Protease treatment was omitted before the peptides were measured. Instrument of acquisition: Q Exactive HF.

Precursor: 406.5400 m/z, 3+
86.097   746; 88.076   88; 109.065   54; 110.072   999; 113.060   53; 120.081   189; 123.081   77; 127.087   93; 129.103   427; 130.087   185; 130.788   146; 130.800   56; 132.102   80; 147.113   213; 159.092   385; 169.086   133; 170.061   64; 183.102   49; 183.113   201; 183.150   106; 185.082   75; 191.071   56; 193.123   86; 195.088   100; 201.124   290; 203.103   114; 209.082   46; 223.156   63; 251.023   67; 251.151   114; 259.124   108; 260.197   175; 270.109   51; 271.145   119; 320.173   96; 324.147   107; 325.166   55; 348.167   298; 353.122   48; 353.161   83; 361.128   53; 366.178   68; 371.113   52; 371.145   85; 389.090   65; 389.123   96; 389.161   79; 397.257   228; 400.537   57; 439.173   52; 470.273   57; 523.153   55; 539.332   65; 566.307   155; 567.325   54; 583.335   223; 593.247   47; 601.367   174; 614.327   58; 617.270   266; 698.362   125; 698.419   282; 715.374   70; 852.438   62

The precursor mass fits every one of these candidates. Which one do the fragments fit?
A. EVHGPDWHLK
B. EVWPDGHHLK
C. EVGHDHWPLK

Option A, EVHGPDWHLK.

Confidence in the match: confident
Peak labels: 147.11 [y1] | 260.20 [y2] | 397.26 [y3] | 583.34 [y4] | 698.36 [y5] | 852.44 [y7] | 366.18 [b3] | 129.10 [y1-H2O] | 130.09 [y1-NH3] | 566.31 [y4-NH3] | 348.17 [b3-H2O] | 617.27 [b6-H2O] | 201.12 [a2] | 400.54 [precursor-H2O³⁺] | 195.09 [internal HG] | 223.16 [internal HL-CO] | 251.15 [internal HL] | 270.11 [internal GPD] | 324.15 [internal WH] | 439.17 [internal DWH] | 86.10 [imm(L/I)] | 110.07 [imm(H)] | 159.09 [imm(W)]